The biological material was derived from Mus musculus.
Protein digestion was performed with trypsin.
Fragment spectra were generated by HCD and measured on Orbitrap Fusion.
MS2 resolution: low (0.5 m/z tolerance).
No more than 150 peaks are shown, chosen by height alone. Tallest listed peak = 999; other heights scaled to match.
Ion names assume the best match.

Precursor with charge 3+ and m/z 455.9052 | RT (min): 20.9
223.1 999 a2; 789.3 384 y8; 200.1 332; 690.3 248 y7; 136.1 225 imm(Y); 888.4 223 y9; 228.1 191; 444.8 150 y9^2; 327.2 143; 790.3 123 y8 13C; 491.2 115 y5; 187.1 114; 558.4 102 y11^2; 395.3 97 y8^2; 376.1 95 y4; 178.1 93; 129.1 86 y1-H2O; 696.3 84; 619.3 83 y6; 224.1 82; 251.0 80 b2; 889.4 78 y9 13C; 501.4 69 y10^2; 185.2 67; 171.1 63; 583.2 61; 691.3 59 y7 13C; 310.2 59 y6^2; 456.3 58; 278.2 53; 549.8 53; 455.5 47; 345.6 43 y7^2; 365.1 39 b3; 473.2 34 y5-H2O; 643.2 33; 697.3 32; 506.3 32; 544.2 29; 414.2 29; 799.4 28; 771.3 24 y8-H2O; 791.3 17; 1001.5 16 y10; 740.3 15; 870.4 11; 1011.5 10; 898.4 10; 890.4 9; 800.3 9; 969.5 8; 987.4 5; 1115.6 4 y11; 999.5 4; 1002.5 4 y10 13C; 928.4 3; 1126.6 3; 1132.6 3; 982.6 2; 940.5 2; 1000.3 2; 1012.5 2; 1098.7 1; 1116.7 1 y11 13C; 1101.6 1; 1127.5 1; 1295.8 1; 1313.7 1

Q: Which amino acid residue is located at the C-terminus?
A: Lysine (K).

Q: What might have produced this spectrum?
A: SYNLVVAKDGGDK 99%

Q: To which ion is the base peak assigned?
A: That's a2 at m/z 223.1, in other words the first 2 residues (SY), charge 1+, minus CO.

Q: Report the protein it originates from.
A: Band 4.1-like protein 2 (Epb41l2, O70318), residues 86 to 98.